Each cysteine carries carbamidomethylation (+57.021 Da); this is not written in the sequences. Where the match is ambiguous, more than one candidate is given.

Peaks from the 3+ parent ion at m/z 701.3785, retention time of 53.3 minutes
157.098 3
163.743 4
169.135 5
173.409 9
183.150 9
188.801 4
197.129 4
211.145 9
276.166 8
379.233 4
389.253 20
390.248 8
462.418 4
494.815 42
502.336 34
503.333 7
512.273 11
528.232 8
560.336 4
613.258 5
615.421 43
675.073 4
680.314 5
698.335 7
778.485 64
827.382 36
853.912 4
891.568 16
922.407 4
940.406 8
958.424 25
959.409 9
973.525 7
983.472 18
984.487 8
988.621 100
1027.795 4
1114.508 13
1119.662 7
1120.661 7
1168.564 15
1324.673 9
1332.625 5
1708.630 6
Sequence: GVPVSLDGEEMPLYLLITR, probability 0.99
Chemical formula: C95H156N22O29S | Theoretical neutral mass: 2101.1129 Da | Error: +0.4 ppm | Bond coverage: 9 of 18 | Source protein: Argininosuccinate synthase (argG, A0A0D8FSV4) | Location: 221-239 | Organism: Ferrimicrobium acidiphilum | Observed mass: 2101.114 Da | Order taken from the database: G1-V2, P3-E10, T18-R19
Fragment assignments: 988.621 -> y8 | 778.485 -> y6 | 615.421 -> y5 | 494.815 -> y8++ | 502.336 -> y4 | 389.253 -> y3 | 983.472 -> b10 | 891.568 -> y7 | 1114.508 -> b11 | 512.273 -> internal PVSLD | 183.150 -> internal PL-CO | 211.145 -> internal PL | 276.166 -> y2 | 1120.661 -> y9 iso1 | 1119.662 -> y9 | 973.525 -> y17++ | 169.135 -> internal VP-CO | 560.336 -> y9++ | 197.129 -> internal VP | 157.098 -> b2

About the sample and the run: The analysed material came from Ferrimicrobium acidiphilum DSM 19497. Sample details: strain: DSM 19497; material: cells. Cleavage enzyme: trypsin. Instrument = Orbitrap Fusion; fragmentation = HCD.